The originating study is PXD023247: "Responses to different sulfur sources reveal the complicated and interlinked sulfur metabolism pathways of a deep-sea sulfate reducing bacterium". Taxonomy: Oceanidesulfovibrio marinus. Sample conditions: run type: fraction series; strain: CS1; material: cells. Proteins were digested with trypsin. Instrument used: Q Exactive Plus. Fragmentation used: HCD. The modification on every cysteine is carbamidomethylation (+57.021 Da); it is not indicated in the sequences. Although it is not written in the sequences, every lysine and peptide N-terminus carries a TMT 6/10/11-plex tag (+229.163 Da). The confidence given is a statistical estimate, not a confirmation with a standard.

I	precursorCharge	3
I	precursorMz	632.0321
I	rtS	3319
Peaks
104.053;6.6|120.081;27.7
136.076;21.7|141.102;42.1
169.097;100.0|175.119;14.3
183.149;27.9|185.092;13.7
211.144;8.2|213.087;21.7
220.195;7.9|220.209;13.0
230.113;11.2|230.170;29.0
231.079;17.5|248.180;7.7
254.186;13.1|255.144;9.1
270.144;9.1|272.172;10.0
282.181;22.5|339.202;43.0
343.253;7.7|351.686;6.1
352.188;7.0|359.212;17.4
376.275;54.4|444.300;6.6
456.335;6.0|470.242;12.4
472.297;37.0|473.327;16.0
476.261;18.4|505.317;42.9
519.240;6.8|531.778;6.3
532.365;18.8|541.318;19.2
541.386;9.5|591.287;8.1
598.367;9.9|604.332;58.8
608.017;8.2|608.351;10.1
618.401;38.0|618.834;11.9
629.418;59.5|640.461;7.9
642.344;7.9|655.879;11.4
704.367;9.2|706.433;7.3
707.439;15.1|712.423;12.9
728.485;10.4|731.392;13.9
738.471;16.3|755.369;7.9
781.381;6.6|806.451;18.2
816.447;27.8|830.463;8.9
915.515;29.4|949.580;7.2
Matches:
1. ILGMGDVM(ox)TLIEK [very strong, 99%]
Modifications: oxidation on M8
Theoretical neutral mass: 1893.0721 Da
Precursor error: +1.3 ppm
Share of listed intensity explained: 20%
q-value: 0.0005
Species: Oceanidesulfovibrio marinus
Neutral mass: 1893.074 Da
Fragment assignments: 104.053 [imm M], 230.170 [whole tag], 343.253 [b1], 376.275 [y1], 456.335 [b2], 505.317 [y2], 618.401 [y3], 816.447 [b6], 915.515 [b7]